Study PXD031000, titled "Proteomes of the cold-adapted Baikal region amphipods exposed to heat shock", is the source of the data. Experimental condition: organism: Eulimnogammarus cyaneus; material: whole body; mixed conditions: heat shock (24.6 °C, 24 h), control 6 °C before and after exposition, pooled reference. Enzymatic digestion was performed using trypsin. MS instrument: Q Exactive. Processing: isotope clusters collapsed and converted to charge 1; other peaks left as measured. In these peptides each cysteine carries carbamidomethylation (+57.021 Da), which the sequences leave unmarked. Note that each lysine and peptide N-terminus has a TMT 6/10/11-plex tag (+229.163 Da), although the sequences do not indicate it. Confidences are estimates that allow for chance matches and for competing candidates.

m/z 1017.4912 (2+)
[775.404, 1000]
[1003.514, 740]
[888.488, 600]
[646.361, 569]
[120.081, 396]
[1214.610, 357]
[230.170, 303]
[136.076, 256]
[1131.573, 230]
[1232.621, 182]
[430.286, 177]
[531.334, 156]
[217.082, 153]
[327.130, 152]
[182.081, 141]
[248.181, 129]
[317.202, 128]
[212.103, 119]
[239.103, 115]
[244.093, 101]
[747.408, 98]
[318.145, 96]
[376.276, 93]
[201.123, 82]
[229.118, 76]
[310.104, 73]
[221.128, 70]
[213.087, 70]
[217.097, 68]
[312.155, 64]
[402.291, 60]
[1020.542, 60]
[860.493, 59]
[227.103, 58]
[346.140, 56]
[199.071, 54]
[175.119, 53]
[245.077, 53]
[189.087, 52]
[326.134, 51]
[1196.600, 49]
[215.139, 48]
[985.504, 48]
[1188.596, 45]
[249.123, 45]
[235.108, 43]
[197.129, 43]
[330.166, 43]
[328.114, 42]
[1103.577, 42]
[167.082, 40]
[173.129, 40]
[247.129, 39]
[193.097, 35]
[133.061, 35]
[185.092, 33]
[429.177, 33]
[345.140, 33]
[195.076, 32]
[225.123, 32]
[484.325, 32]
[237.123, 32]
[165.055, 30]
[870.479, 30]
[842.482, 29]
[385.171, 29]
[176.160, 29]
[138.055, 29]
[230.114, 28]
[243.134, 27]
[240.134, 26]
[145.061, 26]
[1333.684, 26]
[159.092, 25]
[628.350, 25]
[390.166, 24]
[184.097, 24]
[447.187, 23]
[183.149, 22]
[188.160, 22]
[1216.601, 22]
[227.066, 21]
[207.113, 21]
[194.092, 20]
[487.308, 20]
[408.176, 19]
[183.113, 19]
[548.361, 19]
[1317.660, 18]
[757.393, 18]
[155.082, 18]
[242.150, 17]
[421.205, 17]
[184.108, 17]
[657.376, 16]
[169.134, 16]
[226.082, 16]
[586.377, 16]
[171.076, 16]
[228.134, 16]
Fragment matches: 182.081 is y1 | 239.103 is y2 | 326.134 is y3 | 317.202 is b1 | 430.286 is b2 | 531.334 is b3 | 646.361 is b4 | 775.404 is b5 | 888.488 is b6 | 1003.514 is b7 | 1131.573 is b8 | 1232.621 is b9 | 421.205 is y4-H2O | 628.350 is b4-H2O | 757.393 is b5-H2O | 870.479 is b6-H2O | 985.504 is b7-H2O | 1214.610 is b9-H2O | 402.291 is a2 | 747.408 is a5 | 860.493 is a6 | 1103.577 is a8 | 145.061 is int SG | 173.129 is int LS-CO | 183.113 is int LS-H2O | 189.087 is int TD-CO | 197.129 is int IT-H2O | 199.071 is int TD-H2O | 201.123 is int LS | 207.113 is int FS-CO | 212.103 is int QT-H2O | 215.139 is int IT | 217.082 is int TD | 217.097 is int FS-H2O | 221.128 is int TF-CO | 225.123 is int EL-H2O | 227.066 is int DE-H2O | 229.118 is int LD | 230.114 is int QT | 235.108 is int FS | 243.134 is int EL | 244.093 is int DQ | 245.077 is int DE | 249.123 is int TF | 312.155 is int ITD-H2O | 327.130 is int DQT-H2O | 330.166 is int ITD | 345.140 is int DQT | 120.081 is F immonium | 136.076 is Y immonium | 230.170 is whole tag
First choice: SITDELDQTFSELSGY
Confidence in the match: 99%
Could also be: none in contention
Modified residues: only the fixed ones | Theoretical neutral mass: 2032.9680 Da | Precursor mass error: -0.1 ppm | Order not shown by the fragments: F10-L13